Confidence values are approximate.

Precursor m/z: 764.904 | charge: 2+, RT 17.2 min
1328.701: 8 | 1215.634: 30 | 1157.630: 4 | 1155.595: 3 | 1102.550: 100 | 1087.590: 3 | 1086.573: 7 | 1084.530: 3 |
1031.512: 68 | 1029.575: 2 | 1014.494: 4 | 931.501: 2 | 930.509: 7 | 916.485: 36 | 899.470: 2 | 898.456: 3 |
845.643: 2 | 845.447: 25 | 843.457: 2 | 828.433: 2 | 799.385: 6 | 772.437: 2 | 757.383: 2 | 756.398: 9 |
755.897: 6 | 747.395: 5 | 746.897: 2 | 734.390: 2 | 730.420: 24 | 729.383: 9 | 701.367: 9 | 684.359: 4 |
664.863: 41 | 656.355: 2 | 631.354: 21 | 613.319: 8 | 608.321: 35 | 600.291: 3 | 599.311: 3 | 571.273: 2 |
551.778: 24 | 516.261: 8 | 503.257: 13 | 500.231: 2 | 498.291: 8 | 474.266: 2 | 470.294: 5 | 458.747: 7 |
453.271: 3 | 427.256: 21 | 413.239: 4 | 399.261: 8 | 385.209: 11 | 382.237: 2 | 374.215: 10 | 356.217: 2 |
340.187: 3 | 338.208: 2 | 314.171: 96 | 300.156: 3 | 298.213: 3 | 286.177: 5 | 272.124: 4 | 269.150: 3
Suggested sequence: AELLADADVKEQAR, probability 99%
Monoisotopic mass: 1527.7893 Da
Backbone bonds with an ion: 11 of 13
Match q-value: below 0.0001
Protein match: Uncharacterized protein (MXAN_4553, Q1D3Q2)
Measured neutral mass: 1527.793 Da
Order not fixed by the main ion series: Q12-R14
Annotated peaks:
| m/z | ion |
|---|---|
| 374.215 | y_3 +QAR |
| 503.257 | y_4 +E |
| 631.354 | y_5 +K |
| 730.420 | y_6 +V |
| 845.447 | y_7 +D |
| 916.485 | y_8 +A |
| 458.747 | y_8^2 |
| 1031.512 | y_9 +D |
| 516.261 | y_9^2 |
| 1102.550 | y_10 +A |
| 551.778 | y_10^2 |
| 1215.634 | y_11 +L |
| 608.321 | y_11^2 |
| 664.863 | y_12^2 +L |
| 729.383 | y_13^2 +E |
| 314.171 | b_3 +AEL |
| 427.256 | b_4 +L |
| 498.291 | b_5 +A |
| 613.319 | b_6 +D |
| 684.359 | b_7 +A |
| 799.385 | b_8 +D |
| 898.456 | b_9 +V |
| 1155.595 | b_11 +KE |
| 1014.494 | y_9-NH3 |
| 1084.530 | y_10-H2O |
| 599.311 | y_11-H2O^2 |
| 656.355 | y_12-NH3^2 |
| 286.177 | a_3 |
| 399.261 | a_4 |
| 470.294 | a_5 |
| 755.897 | parent-H2O^2 |
| 298.213 | int. LLA |
| 300.156 | int. LAD |
| 338.208 | int. ELL-H2O |
| 356.217 | int. ELL |
| 413.239 | int. LLAD |
| 756.398 | parent-H2O^2 iso1 |

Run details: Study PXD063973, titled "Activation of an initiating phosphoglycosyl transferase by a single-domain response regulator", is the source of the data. Organism: Myxococcus xanthus DK 1622. Sample conditions: strain: DK1622 background; material: cells. Cleavage enzyme: trypsin. Mass spectrometer: Orbitrap Exploris 480. Fragmentation method: HCD.